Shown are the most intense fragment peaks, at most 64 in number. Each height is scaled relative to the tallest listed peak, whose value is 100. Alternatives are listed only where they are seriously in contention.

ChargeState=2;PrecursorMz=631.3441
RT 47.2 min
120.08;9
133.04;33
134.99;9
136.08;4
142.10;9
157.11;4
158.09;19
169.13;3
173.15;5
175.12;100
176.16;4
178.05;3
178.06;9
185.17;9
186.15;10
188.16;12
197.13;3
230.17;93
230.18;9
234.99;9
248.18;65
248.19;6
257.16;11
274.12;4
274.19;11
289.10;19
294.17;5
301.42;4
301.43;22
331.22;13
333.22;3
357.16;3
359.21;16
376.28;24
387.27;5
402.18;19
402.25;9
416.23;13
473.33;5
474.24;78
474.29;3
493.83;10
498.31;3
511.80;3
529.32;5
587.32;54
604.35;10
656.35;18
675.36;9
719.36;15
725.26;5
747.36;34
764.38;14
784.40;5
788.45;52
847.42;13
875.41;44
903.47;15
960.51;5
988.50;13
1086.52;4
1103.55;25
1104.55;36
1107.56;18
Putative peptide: [TMT6plex]-EDLC[Carbamidomethyl]QLVR
ID confidence: 0.99
Modifications: a TMT 6/10/11-plex tag on the N-terminus and carbamidomethylation on C4
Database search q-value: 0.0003
Protein match: Protein mono-ADP-ribosyltransferase PARP4 (Parp4, E9PYK3)
Organism: Mus musculus
Observed mass: 1260.674 Da
Annotation:
C(cam) immonium 133.04
y1-18 157.11
y1-17 158.09
y1 175.12
whole tag 230.17
y2-17 257.16
int(LC[Carbamidomethyl]) 274.12
y2 274.19
int(C[Carbamidomethyl]Q) 289.10
a1 331.22
b1 359.21
y3 387.27
int(LC[Carbamidomethyl]Q) 402.18
b2 474.24
y4-17 498.31
b3 587.32
y5 675.36
a4 719.36
b4 747.36
y6 788.45
a5 847.42
b5 875.41
y7 903.47
a6 960.51
b6 988.50

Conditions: The biological material was derived from Mus musculus. The sample: run type: fraction series; material: hippocampus; time: 12 months of age; extract: RIPA-insoluble fraction (8 M urea, 2% SDS); tmt mix: wild type and N40K transgenic; fraction: 34. The enzyme used for digestion was trypsin. Tandem mass spectra were obtained on Q Exactive HF by means of HCD fragmentation.